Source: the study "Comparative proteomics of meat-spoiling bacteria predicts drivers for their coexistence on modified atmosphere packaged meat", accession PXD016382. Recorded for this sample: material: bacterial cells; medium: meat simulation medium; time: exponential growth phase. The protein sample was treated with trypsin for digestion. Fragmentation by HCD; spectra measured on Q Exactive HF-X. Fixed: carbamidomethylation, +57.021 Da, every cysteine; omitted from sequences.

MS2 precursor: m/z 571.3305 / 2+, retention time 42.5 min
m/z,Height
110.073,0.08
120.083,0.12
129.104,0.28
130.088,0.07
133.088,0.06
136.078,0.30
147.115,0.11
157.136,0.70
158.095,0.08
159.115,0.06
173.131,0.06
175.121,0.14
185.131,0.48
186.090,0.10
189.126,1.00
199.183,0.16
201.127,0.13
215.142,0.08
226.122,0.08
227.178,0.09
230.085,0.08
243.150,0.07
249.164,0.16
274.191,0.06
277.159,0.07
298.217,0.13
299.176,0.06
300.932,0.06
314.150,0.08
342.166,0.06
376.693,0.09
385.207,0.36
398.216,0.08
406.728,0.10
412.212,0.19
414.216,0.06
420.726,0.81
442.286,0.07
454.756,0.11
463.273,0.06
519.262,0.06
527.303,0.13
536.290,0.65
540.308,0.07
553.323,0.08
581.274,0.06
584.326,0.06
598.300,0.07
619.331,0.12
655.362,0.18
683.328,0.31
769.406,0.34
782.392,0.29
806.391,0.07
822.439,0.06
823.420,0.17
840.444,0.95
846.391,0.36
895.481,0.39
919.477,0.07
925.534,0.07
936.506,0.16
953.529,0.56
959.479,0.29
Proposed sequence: NKGNLGANAILG 99%
Modifications: none
Elemental formula: C48H84N16O16
Monoisotopic mass: 1140.6251 Da
Precursor error: +18.7 ppm
Observed mass: 1140.646 Da
Peptide ends: one end was not made by the enzyme
Marked peaks: y_2 = 189.126 | b_2 = 243.150 | b_4 = 414.216 | b_5 = 527.303 | b_6 = 584.326 | b_7 = 655.362 | b_8 = 769.406 | b_8^2 = 385.207 | b_9 = 840.444 | b_9^2 = 420.726 | b_10 = 953.529 | b_2-NH3 = 226.122 | b_8-NH3^2 = 376.693 | b_9-H2O = 822.439 | b_9-NH3 = 823.420 | b_9-NH3^2 = 412.212 | b_10-NH3 = 936.506 | a_10 = 925.534 | AI-CO internal = 157.136 | AN-CO internal = 158.095 | AI internal = 185.131 | AN internal = 186.090 | IL-CO internal = 199.183 | IL internal = 227.178 | AIL internal = 298.217 | NAI internal = 299.176 | GANA internal = 314.150